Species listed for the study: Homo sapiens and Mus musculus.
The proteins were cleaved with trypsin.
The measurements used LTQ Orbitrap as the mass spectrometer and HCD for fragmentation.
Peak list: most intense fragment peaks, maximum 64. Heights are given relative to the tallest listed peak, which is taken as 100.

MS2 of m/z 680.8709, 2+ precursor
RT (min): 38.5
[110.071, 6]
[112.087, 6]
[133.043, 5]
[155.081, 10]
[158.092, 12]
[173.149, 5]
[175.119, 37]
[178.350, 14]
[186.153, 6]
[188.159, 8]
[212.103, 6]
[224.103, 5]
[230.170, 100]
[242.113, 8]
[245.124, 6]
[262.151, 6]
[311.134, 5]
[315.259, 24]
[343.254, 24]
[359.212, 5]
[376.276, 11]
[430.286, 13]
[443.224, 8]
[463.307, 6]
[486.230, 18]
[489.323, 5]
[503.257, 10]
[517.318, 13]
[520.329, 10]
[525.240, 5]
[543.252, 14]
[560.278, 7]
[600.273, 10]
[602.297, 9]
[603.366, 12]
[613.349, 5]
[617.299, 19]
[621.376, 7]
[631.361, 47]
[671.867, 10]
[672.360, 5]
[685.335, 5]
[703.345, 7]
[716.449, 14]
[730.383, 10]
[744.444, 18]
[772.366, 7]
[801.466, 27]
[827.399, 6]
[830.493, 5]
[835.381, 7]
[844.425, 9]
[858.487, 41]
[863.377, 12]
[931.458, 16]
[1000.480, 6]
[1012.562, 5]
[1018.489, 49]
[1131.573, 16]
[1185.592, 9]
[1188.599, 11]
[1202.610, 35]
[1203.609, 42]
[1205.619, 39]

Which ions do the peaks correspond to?
175.12 y1
262.15 y2
503.26 y5
560.28 y6
617.30 y7
730.38 y8
844.43 y9
931.46 y10
1018.49 y11
343.25 b1
430.29 b2
517.32 b3
631.36 b4
744.44 b5
801.47 b6
858.49 b7
1012.56 b9
158.09 y1-17
245.12 y2-17
486.23 y5-17
543.25 y6-17
600.27 y7-17
827.40 y9-17
1000.48 y11-18
613.35 b4-18
315.26 a1
489.32 a3
603.37 a4
716.45 a5
830.49 a7
671.87 p-18^2
672.36 p-17^2
155.08 int(GP)
212.10 int(GGP)
224.10 int(PGS-18)
242.11 int(PGS)
112.09 immonium R-17
230.17 tag ion

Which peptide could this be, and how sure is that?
{"(+229.16)-LSSNLGGPGSSR": "99%"}

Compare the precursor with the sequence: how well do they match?
The error is -2.7 ppm relative to the theoretical m/z of 680.8727.

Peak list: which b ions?
b1, b2, b3, b4, b5, b6, b7 and b9.